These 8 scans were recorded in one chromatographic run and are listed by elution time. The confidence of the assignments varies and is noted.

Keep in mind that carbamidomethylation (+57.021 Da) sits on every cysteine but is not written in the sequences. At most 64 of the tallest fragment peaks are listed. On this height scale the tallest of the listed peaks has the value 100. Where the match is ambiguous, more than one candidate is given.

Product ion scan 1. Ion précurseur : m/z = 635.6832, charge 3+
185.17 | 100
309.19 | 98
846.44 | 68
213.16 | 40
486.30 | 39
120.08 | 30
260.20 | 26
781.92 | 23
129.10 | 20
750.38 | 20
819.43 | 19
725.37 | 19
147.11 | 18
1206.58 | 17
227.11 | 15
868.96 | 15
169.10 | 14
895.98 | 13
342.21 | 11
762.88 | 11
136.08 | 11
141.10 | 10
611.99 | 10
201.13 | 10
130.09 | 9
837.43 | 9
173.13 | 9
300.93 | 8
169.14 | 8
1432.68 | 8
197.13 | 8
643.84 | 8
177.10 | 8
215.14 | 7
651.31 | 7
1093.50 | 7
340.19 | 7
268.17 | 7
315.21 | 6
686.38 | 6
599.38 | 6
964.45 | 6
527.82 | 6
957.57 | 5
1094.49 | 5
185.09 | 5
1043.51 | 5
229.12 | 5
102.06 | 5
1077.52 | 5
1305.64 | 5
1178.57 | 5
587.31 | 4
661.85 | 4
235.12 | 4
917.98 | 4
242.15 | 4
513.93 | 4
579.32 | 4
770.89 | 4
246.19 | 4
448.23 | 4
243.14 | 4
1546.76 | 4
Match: LVELYERGDTEIPEIK as its M+1 isotope
Chance of being right: 99%
Molecular formula: C85H138N20O29; Measured neutral mass: 1904.028 Da (M+1 peak)
Fragment ions: [(102.06, "E immonium"), (129.10, "y1-18"), (130.09, "y1-17"), (136.08, "Y immonium"), (147.11, "y1"), (185.17, "a2"), (201.13, "internal-VE-28"), (213.16, "b2"), (215.14, "internal-EL-28"), (227.11, "internal-PE"), (229.12, "internal-VE"), (243.14, "internal-EL"), (260.20, "y2"), (340.19, "internal-EIP"), (342.21, "b3"), (486.30, "y4"), (579.32, "y10^2"), (599.38, "y5"), (643.84, "y11^2"), (725.37, "y12^2"), (781.92, "y13^2"), (837.43, "y14-18^2"), (846.44, "y14^2"), (895.98, "y15^2"), (1305.64, "b11")]

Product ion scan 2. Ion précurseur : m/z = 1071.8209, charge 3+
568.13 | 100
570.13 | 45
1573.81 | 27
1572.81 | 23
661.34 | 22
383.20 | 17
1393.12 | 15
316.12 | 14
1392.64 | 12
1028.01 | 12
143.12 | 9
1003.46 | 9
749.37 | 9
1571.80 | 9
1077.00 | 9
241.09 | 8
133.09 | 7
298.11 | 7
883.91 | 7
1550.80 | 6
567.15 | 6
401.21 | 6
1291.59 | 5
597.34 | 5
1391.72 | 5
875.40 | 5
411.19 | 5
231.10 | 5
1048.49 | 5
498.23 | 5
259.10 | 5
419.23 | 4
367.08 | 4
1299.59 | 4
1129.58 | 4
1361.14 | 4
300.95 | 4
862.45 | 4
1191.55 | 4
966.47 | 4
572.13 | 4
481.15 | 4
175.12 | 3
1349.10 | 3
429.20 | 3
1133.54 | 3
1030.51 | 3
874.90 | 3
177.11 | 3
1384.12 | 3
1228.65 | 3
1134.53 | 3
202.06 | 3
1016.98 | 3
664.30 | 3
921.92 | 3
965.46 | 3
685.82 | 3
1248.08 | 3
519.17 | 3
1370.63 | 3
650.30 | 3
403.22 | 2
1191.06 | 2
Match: EEGISDSNDLFYEETLAGGHGTNDPEM(ox)LR as its M+1 isotope
Chance of being right: 98%
Molecular formula: C134H202N36O54S; Measured neutral mass: 3212.441 Da (M+1 peak)
Fragment ions: [(175.12, "y1"), (231.10, "a2"), (241.09, "b2-18"), (259.10, "b2"), (298.11, "b3-18"), (316.12, "b3"), (401.21, "a4"), (411.19, "b4-18"), (429.20, "b4"), (498.23, "b5-18"), (597.34, "y5-64"), (650.30, "y12^2"), (661.34, "y5"), (685.82, "y13^2"), (921.92, "y17^2"), (1003.46, "y18^2"), (1048.49, "y9"), (1077.00, "y19^2"), (1133.54, "y20^2"), (1191.06, "y21^2"), (1248.08, "y22^2"), (1291.59, "y23^2"), (1299.59, "y12"), (1349.10, "y24^2"), (1370.63, "y13"), (1384.12, "y25-17^2")]

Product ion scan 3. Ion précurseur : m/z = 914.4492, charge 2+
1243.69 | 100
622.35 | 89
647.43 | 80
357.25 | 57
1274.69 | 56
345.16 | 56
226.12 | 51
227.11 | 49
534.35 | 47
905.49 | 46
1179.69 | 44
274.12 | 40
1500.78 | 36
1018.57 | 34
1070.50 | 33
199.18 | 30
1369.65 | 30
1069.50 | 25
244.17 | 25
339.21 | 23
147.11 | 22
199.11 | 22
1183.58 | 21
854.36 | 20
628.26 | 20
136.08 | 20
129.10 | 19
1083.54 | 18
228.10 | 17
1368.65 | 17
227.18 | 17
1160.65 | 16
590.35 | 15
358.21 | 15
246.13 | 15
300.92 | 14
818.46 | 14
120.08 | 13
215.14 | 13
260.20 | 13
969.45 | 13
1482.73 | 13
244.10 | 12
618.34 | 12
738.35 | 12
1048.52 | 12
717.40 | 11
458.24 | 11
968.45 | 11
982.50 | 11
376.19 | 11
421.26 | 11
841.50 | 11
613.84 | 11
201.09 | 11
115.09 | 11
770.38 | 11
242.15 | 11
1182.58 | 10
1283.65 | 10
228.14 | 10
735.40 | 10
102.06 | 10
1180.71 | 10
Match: SWALGEITTETTSGGGMK as its M+2 isotope
Chance of being right: 90%
Molecular formula: C77H124N20O29S; Measured neutral mass: 1826.884 Da (M+2 peak)
Fragment ions: [(102.06, "E immonium"), (129.10, "y1-18"), (147.11, "y1"), (246.13, "a2"), (274.12, "b2"), (345.16, "b3"), (738.35, "y8"), (968.45, "y10"), (969.45, "y10 iso1"), (1069.50, "y11"), (1070.50, "y11 iso1"), (1182.58, "y12"), (1183.58, "y12 iso1"), (1368.65, "y14"), (1369.65, "y14 iso1")]

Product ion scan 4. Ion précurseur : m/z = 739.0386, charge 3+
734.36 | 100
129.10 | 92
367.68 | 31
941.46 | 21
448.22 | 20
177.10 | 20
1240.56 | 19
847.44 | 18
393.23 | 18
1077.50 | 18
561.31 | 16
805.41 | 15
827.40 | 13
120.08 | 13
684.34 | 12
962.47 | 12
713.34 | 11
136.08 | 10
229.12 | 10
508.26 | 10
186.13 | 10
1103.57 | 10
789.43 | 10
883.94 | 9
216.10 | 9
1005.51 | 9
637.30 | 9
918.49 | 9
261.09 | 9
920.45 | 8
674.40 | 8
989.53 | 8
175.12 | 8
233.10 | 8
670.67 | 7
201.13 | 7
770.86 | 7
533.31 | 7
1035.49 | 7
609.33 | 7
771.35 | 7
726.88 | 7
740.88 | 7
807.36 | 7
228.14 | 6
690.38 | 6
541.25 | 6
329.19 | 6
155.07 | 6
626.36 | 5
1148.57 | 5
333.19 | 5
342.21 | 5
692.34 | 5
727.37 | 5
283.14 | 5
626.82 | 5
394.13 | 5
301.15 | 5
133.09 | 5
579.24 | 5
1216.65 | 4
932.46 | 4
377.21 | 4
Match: GFKDILDGKYDDLPEDAFR as its M+1 isotope
Chance of being right: 99%
Molecular formula: C100H148N24O33; Measured neutral mass: 2214.094 Da (M+1 peak)
Fragment ions: [(120.08, "F immonium"), (136.08, "Y immonium"), (175.12, "y1"), (177.10, "a2"), (186.13, "internal-GK"), (201.13, "internal-DI-28"), (216.10, "b4-17^2"), (229.12, "internal-DI"), (301.15, "internal-DGK"), (329.19, "b6-17^2"), (333.19, "b3"), (342.21, "internal-DIL"), (367.68, "y6^2"), (393.23, "y3"), (394.13, "internal-YDD"), (448.22, "b4"), (508.26, "y4"), (533.31, "a5"), (561.31, "b5"), (626.82, "b11^2"), (637.30, "y5"), (670.67, "y17^3"), (684.34, "b12^2"), (713.34, "y12^2"), (734.36, "y6"), (740.88, "b13^2"), (770.86, "y13^2"), (789.43, "b7"), (827.40, "y14^2"), (847.44, "y7"), (883.94, "y15^2"), (932.46, "y16-18^2"), (941.46, "y16^2"), (962.47, "y8"), (1005.51, "y17^2"), (1077.50, "y9"), (1240.56, "y10")]

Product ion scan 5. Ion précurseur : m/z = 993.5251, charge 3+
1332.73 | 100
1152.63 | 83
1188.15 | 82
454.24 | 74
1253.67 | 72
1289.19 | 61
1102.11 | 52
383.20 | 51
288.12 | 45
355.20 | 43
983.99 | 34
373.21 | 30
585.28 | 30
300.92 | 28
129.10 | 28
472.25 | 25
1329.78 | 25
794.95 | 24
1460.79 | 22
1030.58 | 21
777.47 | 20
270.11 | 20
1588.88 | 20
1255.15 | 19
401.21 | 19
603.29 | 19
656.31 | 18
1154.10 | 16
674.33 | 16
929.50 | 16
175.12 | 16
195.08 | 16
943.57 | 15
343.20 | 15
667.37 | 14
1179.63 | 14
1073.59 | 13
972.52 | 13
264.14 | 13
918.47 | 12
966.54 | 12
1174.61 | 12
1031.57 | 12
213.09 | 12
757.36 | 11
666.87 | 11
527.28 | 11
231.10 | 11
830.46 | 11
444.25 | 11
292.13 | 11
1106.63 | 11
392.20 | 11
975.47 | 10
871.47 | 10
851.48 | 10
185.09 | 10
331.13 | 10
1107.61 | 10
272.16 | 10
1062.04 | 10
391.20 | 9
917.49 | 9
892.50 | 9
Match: ETGLAMATGSQSAAIKQPELTDTFQIIR as its M+1 isotope
Chance of being right: 99%
Molecular formula: C128H213N35O44S; Measured neutral mass: 2977.553 Da (M+1 peak)
Fragment ions: [(175.12, "y1"), (213.09, "b2-18"), (231.10, "b2"), (270.11, "b3-18"), (272.16, "internal-TGL"), (288.12, "b3"), (343.20, "internal-TGLA"), (373.21, "a4"), (383.20, "b4-18"), (401.21, "b4"), (444.25, "a5"), (454.24, "b5-18"), (472.25, "b5"), (585.28, "b6-18"), (603.29, "b6"), (656.31, "b7-18"), (666.87, "y11^2"), (667.37, "y11^2 iso1"), (674.33, "b7"), (757.36, "b8-18"), (777.47, "y6"), (794.95, "y13^2"), (851.48, "y14^2"), (892.50, "y7"), (1073.59, "y19^2"), (1102.11, "y20^2"), (1106.63, "y9"), (1152.63, "y21^2"), (1179.63, "y22-17^2"), (1188.15, "y22^2"), (1253.67, "y23^2"), (1289.19, "y24^2"), (1332.73, "y11"), (1460.79, "y12"), (1588.88, "y13")]

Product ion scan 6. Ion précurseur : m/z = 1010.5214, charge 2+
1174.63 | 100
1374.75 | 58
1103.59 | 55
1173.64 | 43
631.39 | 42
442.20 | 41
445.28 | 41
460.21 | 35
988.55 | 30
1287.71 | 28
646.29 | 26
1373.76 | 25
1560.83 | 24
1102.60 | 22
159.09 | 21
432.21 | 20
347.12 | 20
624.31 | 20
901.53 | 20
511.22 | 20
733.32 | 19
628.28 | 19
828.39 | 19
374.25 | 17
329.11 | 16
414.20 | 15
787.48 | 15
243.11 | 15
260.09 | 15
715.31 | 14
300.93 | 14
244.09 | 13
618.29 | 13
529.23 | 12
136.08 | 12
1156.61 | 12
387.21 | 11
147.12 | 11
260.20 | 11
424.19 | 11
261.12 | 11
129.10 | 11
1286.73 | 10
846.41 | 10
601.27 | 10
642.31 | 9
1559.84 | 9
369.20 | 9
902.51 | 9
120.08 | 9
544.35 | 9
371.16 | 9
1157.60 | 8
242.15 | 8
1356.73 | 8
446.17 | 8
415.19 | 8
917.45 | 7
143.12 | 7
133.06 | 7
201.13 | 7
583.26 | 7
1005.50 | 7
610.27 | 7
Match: SGDSLWSIAN(deam)SNGVSVANLK
Chance of being right: 80%
Lower-ranked matches: SGDSLWSIANSN(deam)GVSVANLK, 15%
Measured neutral mass: 2019.028 Da
Fragment ions (first sequence): [(129.10, "y1-18"), (147.12, "y1"), (159.09, "W immonium"), (201.13, "internal-SL"), (260.09, "b3"), (260.20, "y2"), (329.11, "b4-18"), (347.12, "b4"), (369.20, "internal-SLW-18"), (374.25, "y3"), (387.21, "internal-SLW"), (432.21, "a5"), (442.20, "b5-18"), (445.28, "y4"), (460.21, "b5"), (544.35, "y5"), (618.29, "a6"), (628.28, "b6-18"), (631.39, "y6"), (646.29, "b6"), (715.31, "b7-18"), (733.32, "b7"), (787.48, "y8"), (828.39, "b8-18"), (846.41, "b8"), (901.53, "y9"), (917.45, "b9"), (988.55, "y10"), (1103.59, "y11"), (1156.61, "y12-18"), (1157.60, "y12-17"), (1174.63, "y12"), (1287.71, "y13"), (1356.73, "y14-18"), (1374.75, "y14"), (1560.83, "y15")]

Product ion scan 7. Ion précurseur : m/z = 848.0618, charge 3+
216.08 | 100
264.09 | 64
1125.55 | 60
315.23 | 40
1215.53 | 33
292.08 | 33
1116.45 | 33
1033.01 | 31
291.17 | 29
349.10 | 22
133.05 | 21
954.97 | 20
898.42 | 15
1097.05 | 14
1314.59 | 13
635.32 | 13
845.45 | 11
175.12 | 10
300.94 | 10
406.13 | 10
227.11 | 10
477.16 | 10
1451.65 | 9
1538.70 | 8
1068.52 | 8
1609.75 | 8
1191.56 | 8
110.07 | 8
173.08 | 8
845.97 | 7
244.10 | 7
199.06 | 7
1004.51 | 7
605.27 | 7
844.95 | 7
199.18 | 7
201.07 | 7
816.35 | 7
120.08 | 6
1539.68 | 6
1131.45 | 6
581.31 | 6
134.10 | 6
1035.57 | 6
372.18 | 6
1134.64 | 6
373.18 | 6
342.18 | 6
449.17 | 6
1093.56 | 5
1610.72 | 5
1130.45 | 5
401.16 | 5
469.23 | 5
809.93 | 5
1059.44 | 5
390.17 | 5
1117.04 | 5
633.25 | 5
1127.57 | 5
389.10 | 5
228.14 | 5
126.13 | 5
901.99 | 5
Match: CMGGAGVISVASHVVGNEMSEMYR as its M+1 isotope
Chance of being right: 99%
Molecular formula: C104H169N31O35S4; Measured neutral mass: 2541.164 Da (M+1 peak)
Fragment ions: [(110.07, "H immonium"), (133.05, "a1"), (175.12, "y1"), (228.14, "internal-AGV"), (244.10, "internal-NE"), (264.09, "a2"), (292.08, "b2"), (349.10, "b3"), (406.13, "b4"), (449.17, "a5"), (469.23, "y3"), (477.16, "b5"), (633.25, "b7"), (816.35, "y6"), (898.42, "y16^2"), (954.97, "y17^2"), (1004.51, "y18^2"), (1033.01, "y19^2"), (1059.44, "y8"), (1068.52, "y20^2"), (1097.05, "y21^2"), (1116.45, "y9"), (1117.04, "y22-17^2"), (1125.55, "y22^2"), (1215.53, "y10"), (1314.59, "y11"), (1451.65, "y12"), (1538.70, "y13"), (1609.75, "y14")]

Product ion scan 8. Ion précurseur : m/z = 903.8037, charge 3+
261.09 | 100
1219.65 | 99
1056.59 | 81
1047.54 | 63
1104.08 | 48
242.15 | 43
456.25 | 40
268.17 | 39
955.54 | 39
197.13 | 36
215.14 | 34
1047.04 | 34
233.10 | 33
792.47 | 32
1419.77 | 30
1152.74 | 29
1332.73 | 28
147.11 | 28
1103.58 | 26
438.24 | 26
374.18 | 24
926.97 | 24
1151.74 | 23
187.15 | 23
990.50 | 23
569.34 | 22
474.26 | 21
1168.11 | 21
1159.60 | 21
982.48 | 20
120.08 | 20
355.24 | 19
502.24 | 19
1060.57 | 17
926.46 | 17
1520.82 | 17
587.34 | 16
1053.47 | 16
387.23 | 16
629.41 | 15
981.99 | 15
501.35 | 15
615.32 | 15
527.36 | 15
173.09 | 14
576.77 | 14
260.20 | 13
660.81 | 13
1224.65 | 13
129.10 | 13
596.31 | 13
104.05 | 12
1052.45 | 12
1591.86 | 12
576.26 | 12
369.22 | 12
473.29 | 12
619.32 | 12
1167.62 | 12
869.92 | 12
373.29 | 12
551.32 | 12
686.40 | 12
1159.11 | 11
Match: MEIQLLQIDAELEKEVNDSYQAK as its M+2 isotope
Chance of being right: 90%
Molecular formula: C117H191N29O42S; Measured neutral mass: 2708.389 Da (M+2 peak)
Fragment ions: [(104.05, "M immonium"), (129.10, "y1-18"), (147.11, "y1"), (233.10, "a2"), (261.09, "b2"), (355.24, "internal-IQL"), (374.18, "b3"), (502.24, "b4"), (596.31, "y5"), (615.32, "b5"), (869.92, "y15^2"), (926.46, "y16^2"), (926.97, "y16^2 iso1"), (981.99, "y17-17^2"), (990.50, "y17^2"), (1047.04, "y18^2"), (1047.54, "b18-18^2"), (1103.58, "y19^2"), (1104.08, "y19^2 iso1"), (1167.62, "y20^2"), (1168.11, "y20^2 iso1")]

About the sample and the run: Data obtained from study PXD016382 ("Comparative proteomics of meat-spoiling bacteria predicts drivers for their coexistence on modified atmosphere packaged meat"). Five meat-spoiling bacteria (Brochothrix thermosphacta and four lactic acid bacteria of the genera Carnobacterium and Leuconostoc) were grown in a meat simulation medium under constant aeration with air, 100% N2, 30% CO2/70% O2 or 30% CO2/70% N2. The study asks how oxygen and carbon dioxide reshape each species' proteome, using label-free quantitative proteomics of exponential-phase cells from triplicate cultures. Proteolytic enzyme: trypsin. The instrument in this experiment was Q Exactive HF-X; ions were fragmented by HCD.